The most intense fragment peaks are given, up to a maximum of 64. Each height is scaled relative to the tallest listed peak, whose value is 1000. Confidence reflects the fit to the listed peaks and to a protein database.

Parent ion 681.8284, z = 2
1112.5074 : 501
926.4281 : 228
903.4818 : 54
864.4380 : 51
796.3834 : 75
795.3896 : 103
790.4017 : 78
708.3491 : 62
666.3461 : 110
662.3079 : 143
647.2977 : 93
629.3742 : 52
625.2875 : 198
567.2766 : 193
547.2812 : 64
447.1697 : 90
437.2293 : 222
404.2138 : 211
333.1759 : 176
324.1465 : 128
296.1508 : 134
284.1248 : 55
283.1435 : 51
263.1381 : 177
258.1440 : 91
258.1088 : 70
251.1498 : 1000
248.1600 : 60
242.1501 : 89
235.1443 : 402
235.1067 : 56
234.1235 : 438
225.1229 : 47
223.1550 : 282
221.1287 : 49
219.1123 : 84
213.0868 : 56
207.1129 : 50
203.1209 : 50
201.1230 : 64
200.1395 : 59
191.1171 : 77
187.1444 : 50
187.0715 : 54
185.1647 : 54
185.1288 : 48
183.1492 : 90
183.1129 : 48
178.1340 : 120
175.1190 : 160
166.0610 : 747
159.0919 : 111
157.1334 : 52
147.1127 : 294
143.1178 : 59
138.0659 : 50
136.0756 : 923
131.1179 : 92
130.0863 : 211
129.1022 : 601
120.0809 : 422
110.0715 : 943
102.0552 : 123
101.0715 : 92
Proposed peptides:
  IHWMEVYAGEK: very strong
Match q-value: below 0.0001 | Residues the ladder does not order: G9-E10
Interpreted peaks:
102.06	Imm-E
110.07	Imm-H
129.10	y1-H2O
130.09	y1-NH3
136.08	Imm-Y
147.11	y1
159.09	Imm-W
187.07	internal-GE
207.11	internal-YA-CO
223.16	a2
235.11	internal-YA
235.14	internal-VY-CO
251.15	b2
258.11	internal-AGE
258.14	y2-H2O
263.14	internal-VY
296.15	internal-HW-CO
324.15	internal-HW
333.18	y3
404.21	y4
437.23	b3
447.17	internal-WME
567.28	y5
625.29	y10²⁺
666.35	y6
795.39	y7
796.38	b6
926.43	y8
1112.51	y9

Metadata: enzyme=trypsin. Acquisition instrument: Q Exactive.